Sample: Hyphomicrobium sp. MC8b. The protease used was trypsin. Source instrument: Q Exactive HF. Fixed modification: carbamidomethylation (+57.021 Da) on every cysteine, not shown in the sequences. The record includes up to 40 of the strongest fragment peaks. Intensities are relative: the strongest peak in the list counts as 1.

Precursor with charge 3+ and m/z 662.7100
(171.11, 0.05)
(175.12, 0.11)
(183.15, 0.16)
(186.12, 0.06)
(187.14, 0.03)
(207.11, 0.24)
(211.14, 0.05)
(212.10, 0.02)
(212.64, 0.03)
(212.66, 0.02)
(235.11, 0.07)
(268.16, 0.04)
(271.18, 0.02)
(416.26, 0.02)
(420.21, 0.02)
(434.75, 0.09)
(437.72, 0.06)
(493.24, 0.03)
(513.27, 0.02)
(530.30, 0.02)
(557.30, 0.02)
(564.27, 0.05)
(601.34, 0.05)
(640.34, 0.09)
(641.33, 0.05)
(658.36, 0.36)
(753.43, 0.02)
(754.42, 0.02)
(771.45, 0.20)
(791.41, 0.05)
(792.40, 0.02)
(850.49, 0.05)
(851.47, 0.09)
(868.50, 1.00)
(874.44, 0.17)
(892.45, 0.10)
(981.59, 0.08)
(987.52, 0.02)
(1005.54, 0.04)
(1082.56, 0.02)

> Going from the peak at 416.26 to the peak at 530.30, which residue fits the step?
Gap 114.04: asparagine (N), residue mass 114.04.

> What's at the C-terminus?
Residue: arginine (R).

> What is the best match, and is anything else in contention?
  SFGKGSVQTIIPLGANGAIR: very high

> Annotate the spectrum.
868.50 (y9), 658.36 (y7), 207.11 (a2), 771.45 (y8), 874.44 (b9-H2O), 183.15 (internal IP-CO), 175.12 (y1), 892.45 (b9), 851.47 (y9-NH3), 434.75 (y9(2+)), 981.59 (y10), 235.11 (b2), 186.12 (internal GK), 437.72 (b9-H2O(2+)), 601.34 (y6), 211.14 (internal IP), 641.33 (y7-NH3), 171.11 (internal LG), 791.41 (b8), 564.27 (b6), 268.16 (internal PLG), 1005.54 (b10), 530.30 (y5), 987.52 (b10-H2O), 416.26 (y4), 513.27 (y5-NH3), 754.42 (y8-NH3), 271.18 (y2-NH3)

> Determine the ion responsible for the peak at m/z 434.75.
You are looking at y9(2+) at m/z 434.75, which corresponds to the last 9 residues (PLGANGAIR), charge 2+.

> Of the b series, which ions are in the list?
b2, b6, b8, b9 and b10.

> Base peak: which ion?
The peak at m/z 868.50 is the ion y9, which here means the last 9 residues (PLGANGAIR), charge 1+.